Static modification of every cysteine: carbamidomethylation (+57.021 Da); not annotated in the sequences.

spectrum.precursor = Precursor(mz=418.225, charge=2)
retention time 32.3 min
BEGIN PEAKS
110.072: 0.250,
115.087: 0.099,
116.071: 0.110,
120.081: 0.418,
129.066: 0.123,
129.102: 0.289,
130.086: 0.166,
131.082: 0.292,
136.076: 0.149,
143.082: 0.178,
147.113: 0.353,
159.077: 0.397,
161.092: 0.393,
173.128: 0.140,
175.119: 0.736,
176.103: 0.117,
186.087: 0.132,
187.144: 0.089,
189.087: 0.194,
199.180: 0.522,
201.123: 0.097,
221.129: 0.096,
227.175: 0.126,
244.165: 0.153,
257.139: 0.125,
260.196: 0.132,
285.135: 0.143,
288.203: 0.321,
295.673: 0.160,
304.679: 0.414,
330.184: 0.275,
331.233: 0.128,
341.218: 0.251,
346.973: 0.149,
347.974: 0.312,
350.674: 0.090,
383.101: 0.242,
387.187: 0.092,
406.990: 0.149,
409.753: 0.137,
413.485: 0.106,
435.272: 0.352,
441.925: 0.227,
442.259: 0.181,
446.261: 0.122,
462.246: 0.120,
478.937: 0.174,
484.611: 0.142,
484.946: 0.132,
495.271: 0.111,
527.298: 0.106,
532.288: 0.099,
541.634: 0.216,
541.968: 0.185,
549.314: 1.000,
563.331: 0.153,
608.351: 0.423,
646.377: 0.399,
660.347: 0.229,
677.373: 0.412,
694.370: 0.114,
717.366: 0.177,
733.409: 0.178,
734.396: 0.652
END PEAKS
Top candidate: TGQNFLR (prob. 0.99)
Modifications: none
Protein's organism: Phaffia rhodozyma
Stretches of unproven order: none
Annotated peaks:
  549.314 y4
  175.119 y1
  734.396 y6
  120.081 immonium F
  677.373 y5
  159.077 b2
  435.272 y3
  288.203 y2
  131.082 a2
  660.347 y5-NH3
  717.366 y6-NH3
  532.288 y4-NH3

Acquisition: Sample organism: Phaffia rhodozyma. The sample: strain: CBS 6938; genotype: wild type; material: cells; time: 12 h culture; extract: K-ε-GG ubiquitin remnant peptide enrichment. The proteins underwent trypsin digestion. Spectra were recorded on Q Exactive HF-X using HCD fragmentation.